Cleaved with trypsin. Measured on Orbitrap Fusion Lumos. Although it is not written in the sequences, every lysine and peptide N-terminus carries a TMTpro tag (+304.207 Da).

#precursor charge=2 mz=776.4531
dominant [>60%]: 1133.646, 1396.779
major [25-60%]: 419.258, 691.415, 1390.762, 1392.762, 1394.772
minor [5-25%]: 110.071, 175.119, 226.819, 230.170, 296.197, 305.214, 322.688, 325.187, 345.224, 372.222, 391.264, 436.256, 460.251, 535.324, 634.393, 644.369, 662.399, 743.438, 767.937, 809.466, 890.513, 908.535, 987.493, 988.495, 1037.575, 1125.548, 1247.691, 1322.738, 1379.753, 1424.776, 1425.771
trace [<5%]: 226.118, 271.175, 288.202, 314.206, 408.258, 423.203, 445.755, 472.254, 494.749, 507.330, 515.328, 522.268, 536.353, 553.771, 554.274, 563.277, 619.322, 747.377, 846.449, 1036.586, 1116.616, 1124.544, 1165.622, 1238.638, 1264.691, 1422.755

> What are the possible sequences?
1) NPQVFFQVLR [99%]

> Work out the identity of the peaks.
175.119 [y(1)]; 271.175 [y(2)-NH3]; 288.202 [y(2)]; 305.214 [whole tag]; 325.187 [int. PQV]; 391.264 [a(1)]; 419.258 [b(1)]; 423.203 [int. FFQ]; 472.254 [int. PQVF]; 515.328 [y(4)]; 522.268 [int. QVFF]; 619.322 [int. PQVFF]; 644.369 [b(3)]; 662.399 [y(5)]; 743.438 [b(4)]; 747.377 [int. PQVFFQ]; 767.937 [precursor-NH3 2+]; 809.466 [y(6)]; 890.513 [b(5)]; 908.535 [y(7)]; 1036.586 [y(8)]; 1037.575 [b(6)]; 1116.616 [y(9)-NH3]; 1133.646 [y(9)]; 1165.622 [b(7)]; 1264.691 [b(8)]